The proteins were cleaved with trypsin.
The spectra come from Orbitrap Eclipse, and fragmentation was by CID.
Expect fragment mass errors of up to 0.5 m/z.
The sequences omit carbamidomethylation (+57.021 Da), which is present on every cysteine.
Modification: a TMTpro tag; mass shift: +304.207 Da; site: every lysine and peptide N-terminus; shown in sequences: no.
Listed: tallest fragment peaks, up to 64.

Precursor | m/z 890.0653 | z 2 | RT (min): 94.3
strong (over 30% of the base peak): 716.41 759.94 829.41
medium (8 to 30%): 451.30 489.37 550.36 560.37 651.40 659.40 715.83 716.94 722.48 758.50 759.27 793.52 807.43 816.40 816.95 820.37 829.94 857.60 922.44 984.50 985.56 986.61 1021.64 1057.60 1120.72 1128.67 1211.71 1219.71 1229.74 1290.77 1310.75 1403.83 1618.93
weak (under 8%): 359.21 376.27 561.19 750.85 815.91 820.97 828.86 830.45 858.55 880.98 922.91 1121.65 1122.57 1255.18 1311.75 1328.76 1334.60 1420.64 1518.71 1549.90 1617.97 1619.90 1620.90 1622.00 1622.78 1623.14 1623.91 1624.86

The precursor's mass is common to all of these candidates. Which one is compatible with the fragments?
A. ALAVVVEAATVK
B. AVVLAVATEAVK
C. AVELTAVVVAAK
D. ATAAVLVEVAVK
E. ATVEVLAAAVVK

Best fit: A
Matched b and y ion counts: 22 for A, 11 for B, 4 for C, 6 for D and 6 for E.

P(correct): 99%
Labelled peaks:
m/z 376.27: b1
m/z 451.30: y1
m/z 489.37: b2
m/z 550.36: y2
m/z 560.37: b3
m/z 561.19: b3 M+1
m/z 651.40: y3
m/z 659.40: b4
m/z 722.48: y4
m/z 758.50: b5
m/z 793.52: y5
m/z 857.60: b6
m/z 858.55: b6 M+1
m/z 880.98: precursor-H2O^2
m/z 922.44: y6
m/z 986.61: b7
m/z 1021.64: y7
m/z 1057.60: b8
m/z 1120.72: y8
m/z 1121.65: y8 M+1
m/z 1128.67: b9
m/z 1211.71: b10-H2O
m/z 1219.71: y9
m/z 1229.74: b10
m/z 1290.77: y10
m/z 1310.75: b11-H2O
m/z 1311.75: b11-H2O M+1
m/z 1328.76: b11
m/z 1403.83: y11